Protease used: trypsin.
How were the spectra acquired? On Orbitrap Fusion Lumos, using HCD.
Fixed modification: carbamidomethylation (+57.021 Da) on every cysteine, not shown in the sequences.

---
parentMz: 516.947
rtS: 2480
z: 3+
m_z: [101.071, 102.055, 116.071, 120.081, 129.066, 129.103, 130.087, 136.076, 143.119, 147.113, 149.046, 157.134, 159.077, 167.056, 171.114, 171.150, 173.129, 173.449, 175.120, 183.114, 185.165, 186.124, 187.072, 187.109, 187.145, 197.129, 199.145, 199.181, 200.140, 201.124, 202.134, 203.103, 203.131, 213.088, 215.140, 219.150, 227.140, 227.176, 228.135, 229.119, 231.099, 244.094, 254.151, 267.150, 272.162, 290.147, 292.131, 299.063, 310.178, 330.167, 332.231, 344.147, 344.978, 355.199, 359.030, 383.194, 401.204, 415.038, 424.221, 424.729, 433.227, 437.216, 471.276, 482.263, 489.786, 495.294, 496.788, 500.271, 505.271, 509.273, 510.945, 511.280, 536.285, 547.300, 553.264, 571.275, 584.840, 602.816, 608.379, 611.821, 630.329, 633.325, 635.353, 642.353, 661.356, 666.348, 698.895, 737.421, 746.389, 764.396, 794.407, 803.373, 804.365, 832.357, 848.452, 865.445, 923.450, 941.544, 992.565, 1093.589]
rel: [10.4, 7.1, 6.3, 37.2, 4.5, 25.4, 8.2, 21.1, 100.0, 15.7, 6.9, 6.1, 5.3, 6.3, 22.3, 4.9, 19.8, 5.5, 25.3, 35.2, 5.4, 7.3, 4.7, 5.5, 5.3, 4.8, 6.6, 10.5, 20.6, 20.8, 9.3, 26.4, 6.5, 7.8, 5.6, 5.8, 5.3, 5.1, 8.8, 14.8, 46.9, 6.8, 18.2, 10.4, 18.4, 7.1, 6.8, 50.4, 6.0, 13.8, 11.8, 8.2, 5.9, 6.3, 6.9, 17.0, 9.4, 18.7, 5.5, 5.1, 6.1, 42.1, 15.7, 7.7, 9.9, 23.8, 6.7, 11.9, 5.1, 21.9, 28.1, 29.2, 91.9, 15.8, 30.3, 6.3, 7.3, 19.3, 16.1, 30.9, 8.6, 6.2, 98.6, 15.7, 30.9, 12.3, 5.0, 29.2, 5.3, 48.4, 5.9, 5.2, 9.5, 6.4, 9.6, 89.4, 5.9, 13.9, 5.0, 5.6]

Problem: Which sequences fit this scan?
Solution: QVVEDLQELYGKK
Confidence: almost certain

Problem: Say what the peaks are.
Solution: 101.07 a1, 102.06 imm(E), 129.10 y1-H2O, 130.09 y1-NH3, 136.08 imm(Y), 147.11 y1, 200.14 a2, 228.14 b2, 310.18 b3-NH3, 332.23 y3, 344.15 int VED, 424.73 y7-NH3^2, 489.79 y8^2, 495.29 y4, 510.95 precursor-H2O^3, 511.28 precursor-H2O^3+i, 547.30 y9^2, 553.26 b5-H2O, 571.28 b5, 602.82 y10-H2O^2, 608.38 y5, 611.82 y10^2, 661.36 y11^2, 666.35 b6-H2O, 737.42 y6, 794.41 b7-H2O, 848.45 y7-NH3, 923.45 b8-H2O, 1093.59 y9

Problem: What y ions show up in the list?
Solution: y1, y3, y4, y5, y6, y8, y9, y10 and y11.